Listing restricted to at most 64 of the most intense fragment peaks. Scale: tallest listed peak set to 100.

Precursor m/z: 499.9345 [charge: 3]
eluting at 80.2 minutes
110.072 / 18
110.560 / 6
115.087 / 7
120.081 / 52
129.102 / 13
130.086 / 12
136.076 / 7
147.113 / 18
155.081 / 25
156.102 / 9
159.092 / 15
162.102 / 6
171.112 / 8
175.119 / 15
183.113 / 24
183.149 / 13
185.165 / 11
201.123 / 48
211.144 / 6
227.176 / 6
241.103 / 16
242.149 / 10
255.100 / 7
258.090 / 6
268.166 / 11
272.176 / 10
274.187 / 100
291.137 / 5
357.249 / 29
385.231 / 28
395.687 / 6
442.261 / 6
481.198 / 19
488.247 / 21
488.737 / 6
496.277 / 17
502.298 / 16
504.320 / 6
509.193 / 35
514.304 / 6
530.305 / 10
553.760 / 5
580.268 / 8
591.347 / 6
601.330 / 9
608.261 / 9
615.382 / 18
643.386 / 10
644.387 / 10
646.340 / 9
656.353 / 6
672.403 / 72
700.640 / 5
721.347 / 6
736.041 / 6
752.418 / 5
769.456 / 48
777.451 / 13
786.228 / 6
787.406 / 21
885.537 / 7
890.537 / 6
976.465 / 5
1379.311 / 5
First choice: PC[Carbamidomethyl]NHVLSVSFPIK [firm, 99%]
PTMs: carbamidomethylation on C2 | Formula: C68H108N18O18S | Monoisotopic mass: 1496.7810 Da | Error: +0.5 ppm | Share of listed intensity explained: 36% | Backbone bonds with an ion: 8 of 12 | Measured neutral mass: 1496.782 Da | Residues the ladder does not order: P1-C2, N3-H4, S7-V8, P11-I12
Explained peaks:
110.072 / 18 "immonium H"
110.560 / 6 "?"
115.087 / 7 "?"
120.081 / 52 "immonium F"
129.102 / 13 "y1-H2O"
130.086 / 12 "y1-NH3"
136.076 / 7 "?"
147.113 / 18 "y1"
155.081 / 25 "?"
156.102 / 9 "?"
159.092 / 15 "?"
162.102 / 6 "?"
171.112 / 8 "?"
175.119 / 15 "?"
183.113 / 24 "?"
183.149 / 13 "?"
185.165 / 11 "?"
201.123 / 48 "?"
211.144 / 6 "?"
227.176 / 6 "?"
241.103 / 16 "?"
242.149 / 10 "?"
255.100 / 7 "b4 2+"
258.090 / 6 "b2"
268.166 / 11 "?"
272.176 / 10 "?"
274.187 / 100 "?"
291.137 / 5 "?"
357.249 / 29 "y3"
385.231 / 28 "?"
395.687 / 6 "b7-H2O 2+"
442.261 / 6 "?"
481.198 / 19 "a4"
488.247 / 21 "?"
488.737 / 6 "b9-H2O 2+"
496.277 / 17 "?"
502.298 / 16 "?"
504.320 / 6 "y4"
509.193 / 35 "b4"
514.304 / 6 "?"
530.305 / 10 "?"
553.760 / 5 "?"
580.268 / 8 "a5"
591.347 / 6 "y5"
601.330 / 9 "?"
608.261 / 9 "b5"
615.382 / 18 "?"
643.386 / 10 "?"
644.387 / 10 "?"
646.340 / 9 "?"
656.353 / 6 "?"
672.403 / 72 "y6-H2O"
700.640 / 5 "?"
721.347 / 6 "b6"
736.041 / 6 "?"
752.418 / 5 "?"
769.456 / 48 "?"
777.451 / 13 "y7"
786.228 / 6 "?"
787.406 / 21 "?"
885.537 / 7 "?"
890.537 / 6 "y8"
976.465 / 5 "b9-H2O"
1379.311 / 5 "?"

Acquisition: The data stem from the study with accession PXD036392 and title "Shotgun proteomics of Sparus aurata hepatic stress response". Source species: Sparus aurata. Conditions of this sample: material: liver; trial: net handling; time: 45 days. Protease for the digest: trypsin. The peptides were measured on Q Exactive.